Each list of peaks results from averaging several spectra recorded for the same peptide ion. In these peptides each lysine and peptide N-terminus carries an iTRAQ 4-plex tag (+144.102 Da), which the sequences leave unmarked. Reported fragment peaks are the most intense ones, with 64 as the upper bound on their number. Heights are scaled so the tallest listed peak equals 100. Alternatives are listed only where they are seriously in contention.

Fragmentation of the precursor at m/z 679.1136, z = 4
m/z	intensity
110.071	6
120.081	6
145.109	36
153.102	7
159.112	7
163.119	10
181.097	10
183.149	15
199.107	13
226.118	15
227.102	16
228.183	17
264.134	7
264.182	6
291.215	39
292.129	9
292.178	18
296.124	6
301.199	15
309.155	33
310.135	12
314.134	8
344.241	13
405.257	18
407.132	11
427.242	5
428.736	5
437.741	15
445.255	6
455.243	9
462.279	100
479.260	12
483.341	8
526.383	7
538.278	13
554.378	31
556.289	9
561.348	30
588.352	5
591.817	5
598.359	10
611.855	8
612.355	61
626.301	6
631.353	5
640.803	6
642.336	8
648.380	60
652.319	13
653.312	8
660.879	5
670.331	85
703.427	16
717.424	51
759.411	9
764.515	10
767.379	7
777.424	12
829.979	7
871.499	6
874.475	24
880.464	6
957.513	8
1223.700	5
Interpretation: FYTNPIAKPIPQT[Phospho]PESVGNK
How sure: almost certain
Other possibilities: none
Chemical formula: C113[13C]9H194N28[15N]3O36P | Calculated mass: 2712.4253 Da | Intensity explained: 81% | Bond coverage: 17 of 19 | Protein: Nuclear pore complex protein Nup98-Nup96 (Nup98, Q6PFD9) | Location: 658-677 | Organism: Mus musculus
Fragment matches:
120.081  imm(F)
145.109  tag ion
199.107  int PE-CO
226.118  int PQ
227.102  int PE
264.182  a1
291.215  y1
292.178  b1
296.124  int PES-H2O
314.134  int PES
344.241  int AK
405.257  y2
407.132  int PQT[Phospho]
427.242  a2
428.736  y7-H2O++
437.741  y7++
445.255  y3-NH3
455.243  b2
462.279  y3
479.260  y8-H3PO4++
483.341  int KPI
538.278  b3-H2O
554.378  int PIAK
556.289  b3
561.348  y4
591.817  y10-H3PO4++
612.355  b8++
631.353  y5-NH3
640.803  y10++
642.336  a4
648.380  y5
652.319  b4-H2O
653.312  b4-H2O isotope
660.879  b9++
670.331  b4
717.424  b10++
759.411  y6-H2O
764.515  int PIAKPI
767.379  b5
777.424  y6
829.979  b12++
871.499  b13-H3PO4++
874.475  y7
880.464  b6
957.513  y8-H3PO4
1223.700  b8

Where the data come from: Origin (species): Mus musculus. Fragmentation: HCD.